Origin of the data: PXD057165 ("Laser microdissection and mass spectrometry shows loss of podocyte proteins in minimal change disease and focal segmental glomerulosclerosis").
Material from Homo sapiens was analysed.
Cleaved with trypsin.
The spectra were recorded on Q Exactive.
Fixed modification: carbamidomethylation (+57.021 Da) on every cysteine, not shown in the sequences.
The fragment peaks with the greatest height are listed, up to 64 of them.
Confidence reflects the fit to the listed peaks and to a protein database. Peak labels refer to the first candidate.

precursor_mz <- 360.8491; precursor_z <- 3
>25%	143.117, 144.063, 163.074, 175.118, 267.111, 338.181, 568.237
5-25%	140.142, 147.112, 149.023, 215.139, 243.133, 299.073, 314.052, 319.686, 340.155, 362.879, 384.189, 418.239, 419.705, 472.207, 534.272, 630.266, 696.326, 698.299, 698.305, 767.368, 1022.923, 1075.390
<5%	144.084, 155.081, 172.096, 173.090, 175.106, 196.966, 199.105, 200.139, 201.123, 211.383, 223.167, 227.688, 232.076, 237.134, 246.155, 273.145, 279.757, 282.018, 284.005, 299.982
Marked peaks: 175.118 y(1)+ +R, 338.181 y(2)+ +Y, 568.237 y(4)+ +DD, 696.326 y(5)+ +K, 767.368 y(6)+ +A, 384.189 y(6)++, 419.705 y(7)++ +A, 243.133 b(2)+ +LE, 340.155 y(5)-NH3++, 215.139 a(2)+
Peptide matches: {"LEAAKDDYR": 0.99}
Mass error: +0.7 ppm; Bond coverage: 6 of 8; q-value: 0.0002; Precursor neutral mass: 1079.525 Da; Order not shown by the fragments: L1-E2